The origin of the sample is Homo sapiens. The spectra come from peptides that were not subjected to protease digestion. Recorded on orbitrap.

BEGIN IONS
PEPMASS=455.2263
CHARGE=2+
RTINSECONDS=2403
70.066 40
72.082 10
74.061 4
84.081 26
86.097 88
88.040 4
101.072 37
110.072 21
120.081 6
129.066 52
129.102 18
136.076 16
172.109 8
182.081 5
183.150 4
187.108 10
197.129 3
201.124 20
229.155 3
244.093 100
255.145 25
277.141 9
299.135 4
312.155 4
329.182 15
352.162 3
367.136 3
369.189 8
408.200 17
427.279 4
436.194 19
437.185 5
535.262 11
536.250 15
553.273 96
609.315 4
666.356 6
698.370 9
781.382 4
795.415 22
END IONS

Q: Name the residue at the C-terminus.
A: Valine (V)

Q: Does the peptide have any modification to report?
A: The answer is no.

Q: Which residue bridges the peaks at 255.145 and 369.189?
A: It works out to 114.044, which fits asparagine (N) (residue mass 114.043).

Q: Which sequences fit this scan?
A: GADLPSNHV (confidence 99%)

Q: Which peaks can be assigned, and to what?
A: 255.145 (y2), 369.189 (y3), 553.273 (y5), 277.141 (y5++), 666.356 (y6), 781.382 (y7), 129.066 (b2), 244.093 (b3), 352.162 (y3-NH3), 535.262 (y5-H2O), 536.250 (y5-NH3), 101.072 (a2), 299.135 (int(PSN)), 436.194 (int(PSNH)), 70.066 (Imm-P), 72.082 (Imm-V), 86.097 (Imm-L/I), 88.040 (Imm-D), 110.072 (Imm-H)